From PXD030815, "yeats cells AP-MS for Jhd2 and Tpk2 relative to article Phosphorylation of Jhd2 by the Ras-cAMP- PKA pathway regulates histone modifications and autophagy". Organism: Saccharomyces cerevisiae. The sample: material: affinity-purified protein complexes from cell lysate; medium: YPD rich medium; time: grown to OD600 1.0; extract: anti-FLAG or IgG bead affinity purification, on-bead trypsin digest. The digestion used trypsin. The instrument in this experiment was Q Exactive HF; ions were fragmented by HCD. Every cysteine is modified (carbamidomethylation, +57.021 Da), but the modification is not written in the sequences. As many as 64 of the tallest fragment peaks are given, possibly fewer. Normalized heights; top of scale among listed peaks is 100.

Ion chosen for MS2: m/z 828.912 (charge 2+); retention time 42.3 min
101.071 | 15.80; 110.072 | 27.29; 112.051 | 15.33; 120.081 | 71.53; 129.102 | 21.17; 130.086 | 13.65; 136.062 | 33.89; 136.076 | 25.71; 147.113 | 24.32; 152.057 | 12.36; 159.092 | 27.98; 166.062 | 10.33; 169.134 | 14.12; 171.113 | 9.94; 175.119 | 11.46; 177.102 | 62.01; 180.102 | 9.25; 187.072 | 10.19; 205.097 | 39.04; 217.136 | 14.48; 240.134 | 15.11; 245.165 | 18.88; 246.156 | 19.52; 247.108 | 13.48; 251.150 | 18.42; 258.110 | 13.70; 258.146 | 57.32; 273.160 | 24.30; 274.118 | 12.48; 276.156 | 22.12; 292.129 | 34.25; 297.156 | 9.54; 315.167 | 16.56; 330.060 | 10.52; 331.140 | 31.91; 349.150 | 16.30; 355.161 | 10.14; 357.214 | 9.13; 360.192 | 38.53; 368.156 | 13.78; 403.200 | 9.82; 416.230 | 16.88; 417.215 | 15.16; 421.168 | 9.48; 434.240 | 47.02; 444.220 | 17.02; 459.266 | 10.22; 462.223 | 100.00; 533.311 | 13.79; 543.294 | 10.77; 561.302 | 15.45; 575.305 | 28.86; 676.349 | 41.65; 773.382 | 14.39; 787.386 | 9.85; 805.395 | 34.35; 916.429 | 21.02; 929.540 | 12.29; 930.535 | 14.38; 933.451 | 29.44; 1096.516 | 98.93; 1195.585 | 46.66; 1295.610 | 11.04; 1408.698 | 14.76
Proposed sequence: GFSGLVYQETIGEEK [99%]
Mods: none
Formula: C74H113N17O26
Theoretical neutral mass: 1655.8043 Da
Matched intensity: 61%
Species: Saccharomyces cerevisiae
Precursor neutral mass: 1655.809 Da
Specificity: one end was not made by the enzyme
Order taken from the database: G1-F2, L5-V6, G12-E13
Ion assignments: y1 147.113; y2 276.156; y4 462.223; y5 575.305; y6 676.349; y7 805.395; y7++ 403.200; y8 933.451; y9 1096.516; b2 205.097; b3 292.129; b4 349.150; b6 561.302; y1-H2O 129.102; y1-NH3 130.086; y2-H2O 258.146; y7-H2O 787.386; y8-NH3 916.429; b3-H2O 274.118; b4-H2O 331.140; b5-H2O 444.220; b6-H2O 543.294; a2 177.102; a6 533.311; int. GL 171.113; int. GE 187.072; int. QE 258.110; int. SGLV 357.214; Q immonium 101.071; F immonium 120.081; Y immonium 136.076